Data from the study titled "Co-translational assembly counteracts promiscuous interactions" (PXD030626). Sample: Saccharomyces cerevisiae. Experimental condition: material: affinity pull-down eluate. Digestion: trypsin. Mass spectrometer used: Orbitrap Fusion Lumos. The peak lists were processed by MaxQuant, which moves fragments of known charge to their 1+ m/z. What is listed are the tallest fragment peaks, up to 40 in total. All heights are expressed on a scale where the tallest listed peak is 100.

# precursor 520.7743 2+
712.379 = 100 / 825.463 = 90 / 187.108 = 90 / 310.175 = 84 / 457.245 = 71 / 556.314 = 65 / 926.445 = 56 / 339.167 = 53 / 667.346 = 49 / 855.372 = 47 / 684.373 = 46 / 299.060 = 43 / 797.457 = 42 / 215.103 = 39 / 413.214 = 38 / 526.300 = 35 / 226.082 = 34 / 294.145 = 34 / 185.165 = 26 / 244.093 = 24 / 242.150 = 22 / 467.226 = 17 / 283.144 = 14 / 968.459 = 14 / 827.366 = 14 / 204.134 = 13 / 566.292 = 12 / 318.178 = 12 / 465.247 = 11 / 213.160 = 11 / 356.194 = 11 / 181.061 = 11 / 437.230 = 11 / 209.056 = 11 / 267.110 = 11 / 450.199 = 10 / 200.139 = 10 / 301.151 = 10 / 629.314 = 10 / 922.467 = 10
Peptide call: ENLQVFYK 99%
Modified residues: none
Formula: C49H73N11O14
Calculated monoisotopic mass: 1039.5338 Da
Error: +0.2 ppm
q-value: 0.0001
Source protein: Alanine--tRNA ligase, mitochondrial (ALA1, P40825)
Measured neutral mass: 1039.534 Da
Order not shown by the fragments: E1-N2, Y7-K8
Assignments:
m/z 310.175: y2
m/z 457.245: y3
m/z 556.314: y4
m/z 339.167: b3-H2O
m/z 667.346: y5-NH3
m/z 684.373: y5
m/z 797.457: y6
m/z 226.082: b2-H2O
m/z 244.093: b2
m/z 467.226: b4-H2O
m/z 566.292: b5-H2O
m/z 356.194: int(NLQ)